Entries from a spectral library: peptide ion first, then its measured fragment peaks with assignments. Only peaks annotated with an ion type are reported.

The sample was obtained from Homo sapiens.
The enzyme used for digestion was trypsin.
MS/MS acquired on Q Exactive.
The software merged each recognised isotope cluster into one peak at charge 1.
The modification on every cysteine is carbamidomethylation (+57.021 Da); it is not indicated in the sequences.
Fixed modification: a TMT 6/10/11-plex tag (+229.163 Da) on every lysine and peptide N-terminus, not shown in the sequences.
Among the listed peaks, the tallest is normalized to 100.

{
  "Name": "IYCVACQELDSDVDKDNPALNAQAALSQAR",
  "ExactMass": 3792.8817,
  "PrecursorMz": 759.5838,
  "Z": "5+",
  "data": [[133.043, 22, "C(cam) immonium"], [136.076, 4, "Y immonium"], [158.092, 4, "y1-NH3"], [169.097, 7, "internal PA"], [175.119, 6, "y1"], [186.087, 3, "internal NA"], [200.103, 3, "internal AQ"], [212.103, 7, "internal NP"], [230.170, 23, "intact tag"], [232.075, 5, "internal AC"], [258.108, 10, "internal QE"], [289.096, 12, "internal CQ"], [314.145, 2, "internal NAQ"], [315.259, 4, "a1"], [316.151, 3, "internal LDS"], [343.254, 19, "b1"], [396.226, 6, "internal NPAL"], [418.138, 11, "internal CQE"], [444.219, 3, "y4-NH3"], [461.247, 37, "y4"], [467.261, 7, "internal PALNA"], [473.292, 9, "internal DK"], [506.318, 21, "b2"], [574.332, 54, "y5"], [587.336, 5, "internal KDN"], [638.351, 3, "a3"], [645.367, 37, "y6"], [666.347, 82, "b3"], [702.360, 5, "internal DKDN"], [716.404, 71, "y7"], [737.421, 14, "a4"], [765.415, 84, "b4"], [827.428, 3, "y8-NH3"], [836.454, 100, "b5"], [844.463, 38, "y8"], [915.500, 21, "y9"], [968.490, 7, "a6"], [996.481, 21, "b6"], [1029.541, 37, "y10"], [1142.620, 10, "y11"]]
}
Match probability: 0.99

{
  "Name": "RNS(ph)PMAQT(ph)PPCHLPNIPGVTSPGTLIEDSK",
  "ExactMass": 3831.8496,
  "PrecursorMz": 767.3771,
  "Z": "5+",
  "data": [[110.071, 18, "H immonium"], [155.081, 42, "internal PG"], [184.108, 5, "internal PN-CO"], [212.102, 28, "internal PN"], [215.138, 7, "internal TL"], [228.134, 6, "internal NI"], [230.169, 45, "intact tag"], [238.118, 27, "internal PGT-H2O"], [254.149, 9, "internal PGV"], [256.128, 19, "internal PGT"], [325.186, 13, "internal LPN"], [355.142, 6, "internal PPC"], [369.213, 5, "internal PGTL"], [376.274, 27, "y1"], [463.306, 76, "y2"], [492.200, 14, "internal PPCH"], [569.334, 72, "b3-H3PO4"], [578.332, 50, "y3"], [605.285, 23, "internal PPCHL"], [667.310, 6, "b3"], [689.365, 12, "y4-H2O"], [707.375, 83, "y4"], [820.459, 34, "y5"], [867.408, 6, "a5"], [895.402, 14, "b5"], [933.544, 7, "y6"], [966.442, 8, "b6"], [1094.494, 21, "b7"], [1177.535, 100, "b8-H3PO4"], [1531.666, 8, "b11-H3PO4"], [1668.728, 8, "b12-H3PO4"], [1766.702, 11, "b12"], [1781.814, 10, "b13-H3PO4"], [2090.883, 9, "b15"]]
}
Match probability: 0.98

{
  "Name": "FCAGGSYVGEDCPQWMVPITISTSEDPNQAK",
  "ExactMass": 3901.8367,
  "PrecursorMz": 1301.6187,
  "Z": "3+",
  "data": [[159.092, 7, "W immonium"], [183.149, 5, "internal PI-CO"], [211.144, 1, "internal PI"], [226.119, 21, "internal PQ"], [230.170, 8, "intact tag"], [276.064, 2, "internal DC"], [294.182, 12, "internal PIT-H2O"], [312.191, 12, "internal PIT"], [349.244, 1, "a1"], [376.275, 11, "y1"], [377.238, 3, "b1"], [386.148, 2, "internal CPQ"], [412.198, 10, "internal PQW"], [447.312, 8, "y2"], [537.267, 8, "b2"], [543.241, 4, "internal PQWM"], [575.371, 8, "y3"], [722.346, 2, "b5"], [769.442, 2, "y5-NH3"], [786.466, 100, "y5"], [809.381, 6, "b6"], [901.493, 12, "y6"], [944.454, 6, "a7"], [954.441, 2, "b7-H2O"], [972.442, 36, "b7"], [1071.513, 46, "b8"], [1117.566, 5, "y8"], [1218.610, 3, "y9"], [1257.575, 6, "b10"], [1305.648, 10, "y10"], [1372.603, 21, "b11"], [1504.641, 2, "a12"], [1532.638, 31, "b12"], [1729.919, 21, "y14"]]
}
Match probability: 0.99